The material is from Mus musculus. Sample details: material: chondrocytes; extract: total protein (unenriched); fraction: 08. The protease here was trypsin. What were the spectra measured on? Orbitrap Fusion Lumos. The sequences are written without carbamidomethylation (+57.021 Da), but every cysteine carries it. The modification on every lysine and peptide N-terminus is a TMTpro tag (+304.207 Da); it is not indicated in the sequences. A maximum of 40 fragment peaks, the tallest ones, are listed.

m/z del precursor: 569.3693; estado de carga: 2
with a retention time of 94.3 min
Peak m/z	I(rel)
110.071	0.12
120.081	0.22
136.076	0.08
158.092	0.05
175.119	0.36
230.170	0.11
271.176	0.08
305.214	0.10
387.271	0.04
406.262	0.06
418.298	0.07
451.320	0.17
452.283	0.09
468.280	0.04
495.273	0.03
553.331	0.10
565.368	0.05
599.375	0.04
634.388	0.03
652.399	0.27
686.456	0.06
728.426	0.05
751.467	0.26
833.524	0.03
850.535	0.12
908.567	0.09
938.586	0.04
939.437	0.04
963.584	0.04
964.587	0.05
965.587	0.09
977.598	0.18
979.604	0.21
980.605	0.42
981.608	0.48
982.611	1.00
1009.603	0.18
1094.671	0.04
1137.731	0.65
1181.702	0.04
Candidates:
1. FTVVVLR, 99%
Calculated monoisotopic mass: 1136.7242 Da
Intensity explained: 39%
Species: Mus musculus
Interpreted peaks: 1137.731 is precursor; 175.119 is y1; 652.399 is b3; 751.467 is b4; 120.081 is immonium F; 850.535 is b5; 305.214 is intact tag; 553.331 is b2; 452.283 is b1; 271.176 is y2-NH3; 686.456 is y6; 158.092 is y1-NH3; 387.271 is y3; 634.388 is b3-H2O